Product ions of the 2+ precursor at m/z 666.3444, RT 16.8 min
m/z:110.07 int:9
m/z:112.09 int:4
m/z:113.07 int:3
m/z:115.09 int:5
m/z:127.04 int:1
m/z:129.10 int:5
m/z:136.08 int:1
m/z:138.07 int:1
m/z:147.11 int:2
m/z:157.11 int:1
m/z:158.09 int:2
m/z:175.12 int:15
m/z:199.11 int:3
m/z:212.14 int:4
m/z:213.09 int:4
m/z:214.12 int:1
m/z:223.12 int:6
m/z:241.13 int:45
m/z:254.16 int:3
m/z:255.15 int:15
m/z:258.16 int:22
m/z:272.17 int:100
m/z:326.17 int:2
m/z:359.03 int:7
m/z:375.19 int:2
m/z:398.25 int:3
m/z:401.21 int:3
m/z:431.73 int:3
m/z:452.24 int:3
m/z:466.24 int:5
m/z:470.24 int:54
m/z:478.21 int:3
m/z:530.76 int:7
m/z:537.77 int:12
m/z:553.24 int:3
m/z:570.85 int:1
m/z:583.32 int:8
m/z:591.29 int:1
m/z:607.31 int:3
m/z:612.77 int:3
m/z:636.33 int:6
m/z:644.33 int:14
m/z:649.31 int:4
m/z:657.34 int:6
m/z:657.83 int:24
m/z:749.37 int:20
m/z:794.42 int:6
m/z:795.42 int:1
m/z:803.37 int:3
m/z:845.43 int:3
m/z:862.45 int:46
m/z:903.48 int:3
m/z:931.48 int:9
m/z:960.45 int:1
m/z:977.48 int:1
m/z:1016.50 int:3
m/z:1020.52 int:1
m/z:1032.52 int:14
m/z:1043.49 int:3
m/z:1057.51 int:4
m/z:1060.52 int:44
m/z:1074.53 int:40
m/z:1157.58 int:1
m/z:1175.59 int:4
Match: TRPDLPNHEPR (confidence 0.99)
Modified residues: none; Chemical formula: C56H90N20O18; Precursor error: +0.0 ppm; Bond coverage: 8 of 10; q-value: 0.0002; Stretches of unproven order: T1-R2, P6-N7
Marked peaks:
- 175.12: y1
- 272.17: y2
- 401.21: y3
- 749.37: y6
- 375.19: y6++
- 862.45: y7
- 431.73: y7++
- 977.48: y8
- 1074.53: y9
- 537.77: y9++
- 258.16: b2
- 470.24: b4
- 583.32: b5
- 794.42: b7
- 931.48: b8
- 466.24: b8++
- 1060.52: b9
- 530.76: b9++
- 1157.58: b10
- 157.11: y1-H2O
- 158.09: y1-NH3
- 254.16: y2-H2O
- 255.15: y2-NH3
- 845.43: y7-NH3
- 960.45: y8-NH3
- 1057.51: y9-NH3
- 607.31: y10-NH3++
- 241.13: b2-NH3
- 1043.49: b9-NH3
- 903.48: a8
- 1032.52: a9
- 657.34: p-H2O++
- 657.83: p-NH3++
- 213.09: internal-PD
- 326.17: internal-PDL
- 478.21: internal-PNHE
- 110.07: immonium H
- 112.09: immonium R-NH3

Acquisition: Cleaved with trypsin. For these measurements the instrument was Q Exactive.